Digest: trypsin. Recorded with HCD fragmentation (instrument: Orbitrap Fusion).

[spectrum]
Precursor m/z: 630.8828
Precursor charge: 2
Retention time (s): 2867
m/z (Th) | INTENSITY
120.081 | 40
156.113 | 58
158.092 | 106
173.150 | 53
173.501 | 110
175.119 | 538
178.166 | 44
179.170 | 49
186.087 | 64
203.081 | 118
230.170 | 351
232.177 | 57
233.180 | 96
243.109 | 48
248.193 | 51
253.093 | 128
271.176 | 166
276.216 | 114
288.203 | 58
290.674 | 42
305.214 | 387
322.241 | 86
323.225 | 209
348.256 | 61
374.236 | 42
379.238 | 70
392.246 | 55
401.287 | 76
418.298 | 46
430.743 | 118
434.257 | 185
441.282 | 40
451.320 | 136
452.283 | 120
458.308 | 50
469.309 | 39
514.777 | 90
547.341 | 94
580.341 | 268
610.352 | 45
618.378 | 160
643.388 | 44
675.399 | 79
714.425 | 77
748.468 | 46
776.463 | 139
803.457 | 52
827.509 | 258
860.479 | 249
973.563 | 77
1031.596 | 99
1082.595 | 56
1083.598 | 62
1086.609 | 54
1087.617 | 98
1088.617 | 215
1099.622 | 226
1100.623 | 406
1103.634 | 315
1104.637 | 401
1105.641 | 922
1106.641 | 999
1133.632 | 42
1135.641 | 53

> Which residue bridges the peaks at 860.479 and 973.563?
gap=113.084; residue=leucine or isoleucine (L/I); residue mass=113.084

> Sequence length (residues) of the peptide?
It has 9 residues.

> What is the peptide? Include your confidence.
[TMTpro]-ELAGQGLLR
Confidence: 99%
Lower-ranked matches: -

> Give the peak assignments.
158.092,y1-NH3
175.119,y1
243.109,GQG internal
271.176,y2-NH3
288.203,y2
305.214,cleaved tag
401.287,y3
434.257,b1
441.282,y4-NH3
458.308,y4
547.341,b2
618.378,b3
643.388,y6
675.399,b4
714.425,y7
803.457,b5
827.509,y8
860.479,b6
973.563,b7

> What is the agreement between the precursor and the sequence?
The m/z calculates to 630.8834, so the error is -0.9 ppm.